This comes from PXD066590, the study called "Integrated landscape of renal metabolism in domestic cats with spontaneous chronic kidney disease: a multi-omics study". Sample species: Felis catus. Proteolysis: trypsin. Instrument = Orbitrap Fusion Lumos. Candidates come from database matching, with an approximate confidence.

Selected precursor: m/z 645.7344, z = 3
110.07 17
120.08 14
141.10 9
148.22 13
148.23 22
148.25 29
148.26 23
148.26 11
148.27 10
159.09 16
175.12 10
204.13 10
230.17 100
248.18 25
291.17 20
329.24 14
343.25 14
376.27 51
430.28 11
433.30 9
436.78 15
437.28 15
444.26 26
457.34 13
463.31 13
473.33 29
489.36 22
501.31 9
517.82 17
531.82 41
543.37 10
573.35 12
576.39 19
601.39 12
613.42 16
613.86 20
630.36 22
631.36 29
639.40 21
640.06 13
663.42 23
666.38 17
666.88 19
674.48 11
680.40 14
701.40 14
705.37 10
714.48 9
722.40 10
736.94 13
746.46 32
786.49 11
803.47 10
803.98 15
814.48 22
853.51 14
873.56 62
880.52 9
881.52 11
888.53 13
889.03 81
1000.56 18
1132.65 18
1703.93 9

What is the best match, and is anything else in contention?
  (tmt)-VDNFK(tmt)PLSLSK(tmt) | 99%

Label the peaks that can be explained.
230.17 (whole tag); 873.56 (y6); 376.27 (y1); 531.82 (b5++); 746.46 (y9++); 444.26 (b2); 663.42 (y4); 576.39 (y3); 803.98 (y10++); 437.28 (y6++); 329.24 (b1); 120.08 (imm F); 680.40 (b8++); 736.94 (b9++); 463.31 (y2); 640.06 (parent-NH3+++); 705.37 (b4)

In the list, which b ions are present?
b1, b2, b4, b5, b8 and b9.

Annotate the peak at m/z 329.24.
Assignment for m/z 329.24: b1, i.e. the first residue (V), charge 1+.

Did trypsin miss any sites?
Zero missed sites.

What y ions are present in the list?
y1, y2, y3, y4, y6, y9 and y10.